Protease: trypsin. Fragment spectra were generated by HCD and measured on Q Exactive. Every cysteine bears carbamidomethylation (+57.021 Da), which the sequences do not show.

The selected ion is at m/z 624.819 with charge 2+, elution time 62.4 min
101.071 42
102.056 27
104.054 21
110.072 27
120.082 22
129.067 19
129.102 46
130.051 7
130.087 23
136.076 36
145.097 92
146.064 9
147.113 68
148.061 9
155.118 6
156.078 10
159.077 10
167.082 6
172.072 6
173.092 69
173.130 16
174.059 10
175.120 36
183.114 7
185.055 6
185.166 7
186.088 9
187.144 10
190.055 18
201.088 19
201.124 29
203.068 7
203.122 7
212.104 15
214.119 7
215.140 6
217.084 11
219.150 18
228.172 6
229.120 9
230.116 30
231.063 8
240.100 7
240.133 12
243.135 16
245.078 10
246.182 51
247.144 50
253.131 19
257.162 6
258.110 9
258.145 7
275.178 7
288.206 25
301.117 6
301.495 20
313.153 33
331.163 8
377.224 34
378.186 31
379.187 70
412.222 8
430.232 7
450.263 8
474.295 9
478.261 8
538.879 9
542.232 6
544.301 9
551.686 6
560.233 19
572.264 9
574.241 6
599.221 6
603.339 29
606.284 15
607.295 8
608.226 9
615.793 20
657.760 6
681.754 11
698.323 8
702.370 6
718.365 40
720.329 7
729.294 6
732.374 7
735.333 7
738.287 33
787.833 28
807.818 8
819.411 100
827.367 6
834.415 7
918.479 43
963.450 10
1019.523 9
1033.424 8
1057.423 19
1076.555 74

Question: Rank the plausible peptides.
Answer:
#1 TAGTVTDEDIVK - 99%

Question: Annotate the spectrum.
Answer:
y7 819.411
a2 145.097
y10 1076.555
b2 173.092
y1 147.113
y2 246.182
y1-H2O 129.102
y8 918.479
y6 718.365
b4-H2O 313.153
b3 230.116
y5 603.339
Imm-E 102.056
y1-NH3 130.087
b3-H2O 212.104
int(GTV-H2O) 240.133
y9 1019.523
y4 474.295
b4 331.163
b5-H2O 412.222
b5 430.232
int(GTV) 258.145
y2-H2O 228.172

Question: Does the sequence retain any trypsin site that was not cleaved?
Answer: No missed sites.

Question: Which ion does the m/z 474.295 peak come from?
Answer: The ion observed at m/z 474.295 is y4. It represents the last 4 residues (DIVK), charge 1+.

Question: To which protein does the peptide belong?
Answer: tRNA-dihydrouridine(47) synthase [NAD(P)(+)] (DUS3L, A0A8V1A9N7, Gallus gallus), residues 300 to 311.

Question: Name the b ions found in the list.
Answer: b2, b3, b4 and b5.